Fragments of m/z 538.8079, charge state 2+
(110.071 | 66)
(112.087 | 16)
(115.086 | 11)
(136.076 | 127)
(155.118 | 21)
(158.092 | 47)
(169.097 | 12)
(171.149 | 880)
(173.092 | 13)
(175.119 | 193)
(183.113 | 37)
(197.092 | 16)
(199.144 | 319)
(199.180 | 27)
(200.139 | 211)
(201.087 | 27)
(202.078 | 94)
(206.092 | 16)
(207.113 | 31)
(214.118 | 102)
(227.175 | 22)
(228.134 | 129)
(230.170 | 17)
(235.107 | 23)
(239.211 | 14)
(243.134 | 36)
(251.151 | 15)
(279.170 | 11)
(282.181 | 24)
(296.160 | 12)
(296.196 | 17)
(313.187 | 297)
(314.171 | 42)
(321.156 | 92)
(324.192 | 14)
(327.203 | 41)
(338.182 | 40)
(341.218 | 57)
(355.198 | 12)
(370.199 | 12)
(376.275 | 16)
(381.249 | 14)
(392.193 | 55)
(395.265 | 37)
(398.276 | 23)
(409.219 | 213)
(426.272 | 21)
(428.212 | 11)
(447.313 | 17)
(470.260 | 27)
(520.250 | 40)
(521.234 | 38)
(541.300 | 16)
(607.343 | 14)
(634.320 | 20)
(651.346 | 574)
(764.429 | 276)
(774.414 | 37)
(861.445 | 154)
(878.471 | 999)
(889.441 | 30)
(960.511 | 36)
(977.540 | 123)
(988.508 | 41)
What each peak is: immonium R-NH3 = 112.087, immonium Y = 136.076, y_1-NH3 = 158.092, a_2 = 171.149, internal EA-CO = 173.092, y_1 = 175.119, b_2 = 199.144, internal LI-CO = 199.180, internal NL-CO = 200.139, internal EA = 201.087, internal AY-CO = 207.113, internal VN = 214.118, internal LI = 227.175, internal NL = 228.134, internal AY = 235.107, internal IE = 243.134, b_3-NH3 = 296.160, b_3 = 313.187, internal IEA = 314.171, y_2-NH3 = 321.156, internal VNL = 327.203, y_2 = 338.182, internal NLI = 341.218, y_3-NH3 = 392.193, a_4 = 398.276, y_3 = 409.219, b_4 = 426.272, internal NLIE = 470.260, y_4-H2O = 520.250, y_4-NH3 = 521.234, y_5-NH3 = 634.320, y_5 = 651.346, y_6 = 764.429, y_7-NH3 = 861.445, y_7 = 878.471, y_8-NH3 = 960.511, y_8 = 977.540
Best hit: VVNLIEAYR - 99%
Elemental formula: C49H81N13O14; Precursor error: -1.3 ppm; Explained intensity: 89%; Backbone bonds with an ion: 7 of 8; Neutral mass: 1075.601 Da; Order not shown by the fragments: I5-E6

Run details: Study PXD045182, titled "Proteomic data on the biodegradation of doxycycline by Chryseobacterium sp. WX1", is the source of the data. Organism: Chryseobacterium sp. P567. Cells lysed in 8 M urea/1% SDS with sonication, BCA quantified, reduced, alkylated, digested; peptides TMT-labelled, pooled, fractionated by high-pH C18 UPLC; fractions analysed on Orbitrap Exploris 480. Sample details: strain: WX1; material: cells; time: 24 h; medium: doxycycline degradation medium. Enzyme: trypsin. Spectra were recorded on Orbitrap Exploris 480 using HCD fragmentation.